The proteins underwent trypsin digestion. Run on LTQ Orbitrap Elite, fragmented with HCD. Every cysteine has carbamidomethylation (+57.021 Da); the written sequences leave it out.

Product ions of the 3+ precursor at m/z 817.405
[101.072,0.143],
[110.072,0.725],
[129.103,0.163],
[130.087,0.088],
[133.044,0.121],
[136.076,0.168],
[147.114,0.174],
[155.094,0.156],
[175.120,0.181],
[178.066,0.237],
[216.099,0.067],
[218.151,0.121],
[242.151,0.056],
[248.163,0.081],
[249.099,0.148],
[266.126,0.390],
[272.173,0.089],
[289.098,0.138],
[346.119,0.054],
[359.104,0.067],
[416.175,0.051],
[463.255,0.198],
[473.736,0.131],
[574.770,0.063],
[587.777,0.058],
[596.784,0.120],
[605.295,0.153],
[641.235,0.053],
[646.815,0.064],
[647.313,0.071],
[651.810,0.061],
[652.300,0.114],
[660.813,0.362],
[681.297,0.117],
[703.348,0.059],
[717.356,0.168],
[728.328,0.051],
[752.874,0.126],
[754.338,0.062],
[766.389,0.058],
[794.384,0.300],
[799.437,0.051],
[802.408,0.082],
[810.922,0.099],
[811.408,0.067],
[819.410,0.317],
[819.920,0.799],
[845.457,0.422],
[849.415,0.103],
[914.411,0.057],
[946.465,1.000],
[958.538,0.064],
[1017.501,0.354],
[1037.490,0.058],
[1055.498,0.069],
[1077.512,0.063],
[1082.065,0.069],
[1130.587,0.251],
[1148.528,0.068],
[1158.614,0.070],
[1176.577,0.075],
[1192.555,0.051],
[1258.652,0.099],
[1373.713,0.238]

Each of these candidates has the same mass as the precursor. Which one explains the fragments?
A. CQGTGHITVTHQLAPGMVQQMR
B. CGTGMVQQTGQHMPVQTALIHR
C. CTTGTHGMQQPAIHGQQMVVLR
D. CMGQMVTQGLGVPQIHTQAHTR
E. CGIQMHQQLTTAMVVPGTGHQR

A

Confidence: 99%
Annotation:
mz,ion
946.47,y8
110.07,imm H
266.13,HQ internal
660.81,b12++
1017.50,y9
1130.59,y10
175.12,y1
717.36,b13++
101.07,imm Q
289.10,b2
473.74,y8++
752.87,b14++
133.04,a1
596.78,b11++
652.30,b12-NH3++
849.42,y7
1258.65,y11
1055.50,b10
811.41,precursor-H2O+++
216.10,GTG internal
754.34,b7
651.81,b12-H2O++
587.78,b11-H2O++
1037.49,b10-H2O
242.15,QL internal
346.12,b3
1192.56,b11